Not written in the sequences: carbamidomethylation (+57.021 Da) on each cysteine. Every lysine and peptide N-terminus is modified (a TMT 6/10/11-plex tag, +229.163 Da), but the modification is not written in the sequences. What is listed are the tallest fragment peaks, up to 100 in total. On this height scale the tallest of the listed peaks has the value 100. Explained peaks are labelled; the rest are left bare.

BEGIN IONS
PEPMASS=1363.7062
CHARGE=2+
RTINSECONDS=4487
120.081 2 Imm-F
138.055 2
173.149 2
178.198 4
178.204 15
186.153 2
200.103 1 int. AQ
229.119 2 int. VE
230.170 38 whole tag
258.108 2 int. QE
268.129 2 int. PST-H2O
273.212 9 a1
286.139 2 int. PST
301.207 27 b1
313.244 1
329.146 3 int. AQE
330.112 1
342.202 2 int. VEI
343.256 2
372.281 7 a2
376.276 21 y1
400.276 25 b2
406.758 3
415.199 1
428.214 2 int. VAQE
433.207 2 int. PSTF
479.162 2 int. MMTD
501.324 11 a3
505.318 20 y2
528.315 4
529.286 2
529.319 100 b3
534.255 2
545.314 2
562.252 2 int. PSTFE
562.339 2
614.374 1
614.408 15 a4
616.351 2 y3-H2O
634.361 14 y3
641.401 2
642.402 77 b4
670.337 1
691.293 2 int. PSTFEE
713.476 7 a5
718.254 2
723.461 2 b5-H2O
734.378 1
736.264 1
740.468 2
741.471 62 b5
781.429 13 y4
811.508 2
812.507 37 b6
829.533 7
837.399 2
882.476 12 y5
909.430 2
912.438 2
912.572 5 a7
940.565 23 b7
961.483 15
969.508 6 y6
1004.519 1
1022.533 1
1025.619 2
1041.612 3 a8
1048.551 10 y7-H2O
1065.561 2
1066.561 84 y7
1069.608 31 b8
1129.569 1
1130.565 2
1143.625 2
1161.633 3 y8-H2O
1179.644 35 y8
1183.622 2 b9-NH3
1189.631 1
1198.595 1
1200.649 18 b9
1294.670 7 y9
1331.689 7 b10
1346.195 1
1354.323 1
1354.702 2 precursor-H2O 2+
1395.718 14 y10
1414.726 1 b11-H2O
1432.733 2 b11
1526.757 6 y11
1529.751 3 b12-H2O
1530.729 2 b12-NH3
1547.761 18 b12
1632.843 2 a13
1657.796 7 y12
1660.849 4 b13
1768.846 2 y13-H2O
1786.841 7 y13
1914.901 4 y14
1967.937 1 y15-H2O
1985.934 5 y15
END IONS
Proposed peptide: AVEIVAQEMMTDLPSTFEEK
Certainty: confident
Close rivals: nothing close
PTMs: only the fixed ones
Molecular formula: C114[13C]8H198N24[15N]2O39S2
Calculated mass: 2725.3960 Da
Organism: Mus musculus
Order taken from the database: none

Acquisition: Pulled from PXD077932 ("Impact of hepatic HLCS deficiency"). The sample derives from Mus musculus. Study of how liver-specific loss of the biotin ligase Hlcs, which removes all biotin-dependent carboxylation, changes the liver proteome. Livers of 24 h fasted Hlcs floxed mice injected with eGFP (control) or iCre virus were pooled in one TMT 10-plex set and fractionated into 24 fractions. Proteolytic enzyme: trypsin. Acquisition: HCD on Orbitrap Fusion Lumos.